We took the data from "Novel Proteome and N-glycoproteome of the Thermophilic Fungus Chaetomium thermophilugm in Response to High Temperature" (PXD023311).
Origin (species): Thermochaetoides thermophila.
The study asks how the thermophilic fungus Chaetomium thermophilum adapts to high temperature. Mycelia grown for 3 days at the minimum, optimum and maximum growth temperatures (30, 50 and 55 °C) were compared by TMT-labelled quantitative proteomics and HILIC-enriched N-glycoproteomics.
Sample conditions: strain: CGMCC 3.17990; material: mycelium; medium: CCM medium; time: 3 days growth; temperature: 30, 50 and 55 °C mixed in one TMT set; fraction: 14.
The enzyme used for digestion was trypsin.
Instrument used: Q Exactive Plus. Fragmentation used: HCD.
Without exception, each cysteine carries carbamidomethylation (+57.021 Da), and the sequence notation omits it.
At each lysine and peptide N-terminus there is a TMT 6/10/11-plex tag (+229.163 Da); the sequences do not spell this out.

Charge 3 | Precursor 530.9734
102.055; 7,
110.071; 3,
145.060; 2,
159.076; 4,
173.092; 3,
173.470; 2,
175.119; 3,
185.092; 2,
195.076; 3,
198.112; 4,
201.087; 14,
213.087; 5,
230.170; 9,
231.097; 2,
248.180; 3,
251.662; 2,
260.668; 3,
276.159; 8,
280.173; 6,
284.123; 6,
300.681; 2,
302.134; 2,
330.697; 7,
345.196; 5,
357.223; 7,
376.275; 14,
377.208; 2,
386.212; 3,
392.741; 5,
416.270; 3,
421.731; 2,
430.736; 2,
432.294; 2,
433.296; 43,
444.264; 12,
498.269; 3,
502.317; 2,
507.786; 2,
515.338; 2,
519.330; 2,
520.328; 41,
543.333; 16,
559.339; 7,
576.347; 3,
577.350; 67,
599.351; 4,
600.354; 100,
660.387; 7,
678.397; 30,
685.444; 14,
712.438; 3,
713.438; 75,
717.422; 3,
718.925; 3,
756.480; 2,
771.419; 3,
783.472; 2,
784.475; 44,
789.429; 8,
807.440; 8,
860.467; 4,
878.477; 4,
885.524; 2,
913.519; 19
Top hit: DVVGIAETGSGK
Estimated confidence: almost certain, 99%
Mods: only the fixed ones | Molecular formula: C63[13C]8H121N15[15N]2O23 | Calculated mass: 1589.9030 Da | Cleavages seen: 11 of 11 | Taxon: Chaetomium thermophilum | Neutral mass: 1589.898 Da
Ion assignments: {"102.06": "immonium E", "145.06": "GS internal", "159.08": "TG internal", "173.09": "AE-CO internal", "201.09": "AE internal", "213.09": "ET-H2O internal", "230.17": "whole tag", "231.10": "ET internal", "251.66": "y3-H2O++", "260.67": "y3++", "280.17": "y4-H2O++", "284.12": "AET-H2O internal", "302.13": "AET internal", "330.70": "y5-H2O++", "345.20": "b1", "376.28": "y1", "416.27": "a2", "430.74": "y7-H2O++", "433.30": "y2", "444.26": "b2", "502.32": "y3-H2O", "515.34": "a3", "520.33": "y3", "543.33": "b3", "559.34": "y4-H2O", "577.35": "y4", "600.35": "b4", "660.39": "y5-H2O", "678.40": "y5", "685.44": "a5", "713.44": "b5", "756.48": "a6", "784.48": "b6", "789.43": "y6-H2O", "807.44": "y6", "860.47": "y7-H2O", "878.48": "y7", "885.52": "a7", "913.52": "b7"}